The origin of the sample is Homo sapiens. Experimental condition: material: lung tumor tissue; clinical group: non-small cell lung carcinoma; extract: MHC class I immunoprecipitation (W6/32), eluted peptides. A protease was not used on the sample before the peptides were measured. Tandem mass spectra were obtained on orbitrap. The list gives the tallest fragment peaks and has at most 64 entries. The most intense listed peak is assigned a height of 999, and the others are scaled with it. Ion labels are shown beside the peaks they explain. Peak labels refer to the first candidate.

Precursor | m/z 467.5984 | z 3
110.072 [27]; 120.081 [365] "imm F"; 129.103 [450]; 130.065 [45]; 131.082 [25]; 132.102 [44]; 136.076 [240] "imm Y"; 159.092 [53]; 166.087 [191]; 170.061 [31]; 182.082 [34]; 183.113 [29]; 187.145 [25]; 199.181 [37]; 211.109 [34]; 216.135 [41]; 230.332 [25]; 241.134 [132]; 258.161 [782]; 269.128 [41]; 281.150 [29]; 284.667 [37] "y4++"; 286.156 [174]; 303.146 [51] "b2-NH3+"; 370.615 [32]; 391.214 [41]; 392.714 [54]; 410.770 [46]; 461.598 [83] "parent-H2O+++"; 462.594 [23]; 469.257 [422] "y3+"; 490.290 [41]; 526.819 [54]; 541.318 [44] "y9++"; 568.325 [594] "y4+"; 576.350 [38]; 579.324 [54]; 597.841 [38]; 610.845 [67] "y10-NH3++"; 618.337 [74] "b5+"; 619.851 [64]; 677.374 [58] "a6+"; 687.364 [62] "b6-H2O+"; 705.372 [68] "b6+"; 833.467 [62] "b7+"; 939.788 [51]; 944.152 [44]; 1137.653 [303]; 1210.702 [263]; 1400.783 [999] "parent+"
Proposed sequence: YRIGQSKVFFR
Match probability: 0.99
Molecular formula: C66H101N19O15; Theoretical neutral mass: 1399.7725 Da; Precursor mass error: +0.7 ppm; Protein match: Myosin-9 (MYH9, P35579); Protein's organism: Homo sapiens; Measured neutral mass: 1399.773 Da; Residues the ladder does not order: Y1-R2, I3-Q5, F9-R11